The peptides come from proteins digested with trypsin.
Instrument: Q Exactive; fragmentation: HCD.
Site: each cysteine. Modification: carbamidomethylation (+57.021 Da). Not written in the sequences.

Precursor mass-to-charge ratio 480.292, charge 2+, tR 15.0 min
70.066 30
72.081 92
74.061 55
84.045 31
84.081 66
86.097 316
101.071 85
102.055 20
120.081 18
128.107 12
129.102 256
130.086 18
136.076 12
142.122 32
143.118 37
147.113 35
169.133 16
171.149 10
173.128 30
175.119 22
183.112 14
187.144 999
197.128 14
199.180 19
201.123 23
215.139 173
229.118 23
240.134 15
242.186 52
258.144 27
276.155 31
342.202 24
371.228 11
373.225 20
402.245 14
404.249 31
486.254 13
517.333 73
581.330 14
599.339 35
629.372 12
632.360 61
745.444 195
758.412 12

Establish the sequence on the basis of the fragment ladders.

The neutral mass of the precursor (m/z 480.292, 2+) is 958.569 Da.

y ions: C-terminus first, starting mass water plus a proton (19.018):
y1 147.113: +128.095 = K
y2 276.155: +129.042 = E
y3 404.249: +128.094 = K
y4 517.333: +113.084 = L/I
y5 632.360: +115.027 = D
y6 745.444: +113.084 = L/I
Step from the final y ion to the whole peptide (MH+): 214.13 = a gap consistent with L/I + T

Result: [214.13 Da]LDLKEK, incomplete where a mass is shown. Each L may be isoleucine.

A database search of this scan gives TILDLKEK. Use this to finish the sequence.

214.13: TI, 214.132 by calculation
The peptide's calculated mass is 958.570 Da.

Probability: 99%
Peak labels:
  74.061 a_1
  84.045 E-H2O immonium
  84.081 K-NH3 immonium
  86.097 L/I immonium
  102.055 E immonium
  129.102 y_1-H2O
  130.086 y_1-NH3
  147.113 y_1
  187.144 a_2
  197.128 b_2-H2O
  201.123 int. LD-CO
  215.139 b_2
  229.118 int. LD
  242.186 int. LK
  258.144 y_2-H2O
  276.155 y_2
  342.202 int. ILD
  371.228 int. LKE
  373.225 y_6^2
  404.249 y_3
  486.254 int. DLKE
  517.333 y_4
  632.360 y_5
  745.444 y_6